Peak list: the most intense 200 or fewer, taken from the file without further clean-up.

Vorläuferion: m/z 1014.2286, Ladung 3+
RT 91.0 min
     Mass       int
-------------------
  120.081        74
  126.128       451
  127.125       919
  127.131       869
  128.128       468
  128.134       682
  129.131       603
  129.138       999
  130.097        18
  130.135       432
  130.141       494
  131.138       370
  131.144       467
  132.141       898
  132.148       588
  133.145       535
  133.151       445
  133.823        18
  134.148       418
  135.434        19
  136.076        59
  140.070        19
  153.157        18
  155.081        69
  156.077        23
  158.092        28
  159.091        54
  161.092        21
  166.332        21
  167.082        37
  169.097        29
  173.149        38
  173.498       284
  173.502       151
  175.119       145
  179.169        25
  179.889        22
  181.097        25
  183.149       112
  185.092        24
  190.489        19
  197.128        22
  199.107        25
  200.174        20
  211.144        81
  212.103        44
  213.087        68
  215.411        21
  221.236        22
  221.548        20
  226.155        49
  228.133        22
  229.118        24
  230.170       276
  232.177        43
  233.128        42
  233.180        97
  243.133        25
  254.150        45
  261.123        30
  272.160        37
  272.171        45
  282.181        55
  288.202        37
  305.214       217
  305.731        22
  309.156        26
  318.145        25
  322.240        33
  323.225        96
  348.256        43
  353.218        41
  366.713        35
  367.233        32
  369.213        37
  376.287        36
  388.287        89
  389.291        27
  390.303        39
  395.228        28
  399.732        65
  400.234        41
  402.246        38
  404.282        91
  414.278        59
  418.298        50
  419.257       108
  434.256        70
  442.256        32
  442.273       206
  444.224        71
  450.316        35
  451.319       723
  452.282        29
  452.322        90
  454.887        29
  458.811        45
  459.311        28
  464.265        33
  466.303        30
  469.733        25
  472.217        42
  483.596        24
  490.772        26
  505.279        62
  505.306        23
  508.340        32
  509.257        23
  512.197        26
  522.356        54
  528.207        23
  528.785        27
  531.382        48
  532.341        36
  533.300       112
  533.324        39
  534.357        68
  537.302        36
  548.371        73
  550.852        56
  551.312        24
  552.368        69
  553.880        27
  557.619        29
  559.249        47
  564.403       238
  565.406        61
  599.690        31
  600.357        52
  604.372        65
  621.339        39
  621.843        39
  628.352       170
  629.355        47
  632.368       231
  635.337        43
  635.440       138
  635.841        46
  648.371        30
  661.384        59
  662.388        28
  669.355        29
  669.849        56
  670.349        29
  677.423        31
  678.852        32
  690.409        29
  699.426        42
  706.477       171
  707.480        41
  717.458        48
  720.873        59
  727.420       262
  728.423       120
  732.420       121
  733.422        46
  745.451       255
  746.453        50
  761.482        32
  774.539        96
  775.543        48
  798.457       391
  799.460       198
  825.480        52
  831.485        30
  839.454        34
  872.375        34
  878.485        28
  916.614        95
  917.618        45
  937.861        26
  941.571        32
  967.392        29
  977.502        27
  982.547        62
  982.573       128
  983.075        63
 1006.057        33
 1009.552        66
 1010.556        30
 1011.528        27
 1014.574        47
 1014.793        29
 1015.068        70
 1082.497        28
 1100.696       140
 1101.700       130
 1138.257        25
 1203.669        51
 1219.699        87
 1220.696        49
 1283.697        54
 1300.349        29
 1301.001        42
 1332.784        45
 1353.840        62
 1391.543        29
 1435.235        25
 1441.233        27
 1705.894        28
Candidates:
  (tmtpro)-HWVAPGGPYSTETPGVPSPIAALK(tmtpro) - 99%
Modifications: a TMTpro tag on the N-terminus and a TMTpro tag on K24
Theoretical neutral mass: 3039.6679 Da
Mass error: -1.3 ppm
Intensity explained: 68%
Cleavages seen: 14 of 23
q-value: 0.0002
Protein match: Interferon regulatory factor 2 binding protein 1 (Irf2bp1, D4AAZ8)
Order not fixed by the main ion series: P5-G7, P8-Y9, T11-T13, P14-V16, P17-S18, P19-I20
Ions assigned:
ion	m/z
reporter	129.138
reporter	127.125
reporter	132.141
reporter	127.131
y1	451.319
reporter	128.134
reporter	129.131
reporter	132.148
reporter	133.145
reporter	130.141
reporter	128.128
reporter	131.144
reporter	126.128
reporter	133.151
reporter	130.135
reporter	134.148
b4	798.457
reporter	131.138
b3	727.420
y2	564.403
tag ion	305.214
b1	442.273
b4+i	799.460
y4	706.477
b2	628.352
y8	1100.696
y3	635.440
y8+i	1101.700
b3+i	728.423
y6	916.614
y1+i	452.322
b7	1009.552
b4(2+)	399.732
b7(2+)	505.279
y11	1353.840
y2+i	565.406
a1	414.278
Imm-Y	136.076
y8(2+)	550.852
b10-18(2+)	669.849
internal PIA	282.181
Imm-W	159.091
a2	600.357
b2+i	629.355
internal PGGPYS	559.249
b9(2+)+i	635.841
y6(2+)	458.811
y6+i	917.618
internal PGV	254.150
internal PGG	212.103
b9(2+)	635.337
internal PGGPY	472.217
a3	699.426
y4+i	707.480
internal PIAA	353.218
b4(2+)+i	400.234
internal SPIA	369.213
internal PSPIAA	537.302
b10(2+)	678.852
y11(2+)	677.423
b7+i	1010.556
internal PIAAL	466.303
b10-18(2+)+i	670.349
y6(2+)+i	459.311
internal PSPI	395.228
internal PGGP	309.156
internal GPY	318.145

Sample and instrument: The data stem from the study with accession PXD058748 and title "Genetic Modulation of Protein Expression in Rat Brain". Sample organism: Rattus norvegicus. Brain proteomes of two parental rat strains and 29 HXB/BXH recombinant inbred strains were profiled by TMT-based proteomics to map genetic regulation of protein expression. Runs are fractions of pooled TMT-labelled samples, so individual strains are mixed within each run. The protease here was trypsin. For these measurements the instrument was Orbitrap Fusion and fragmentation was done by HCD.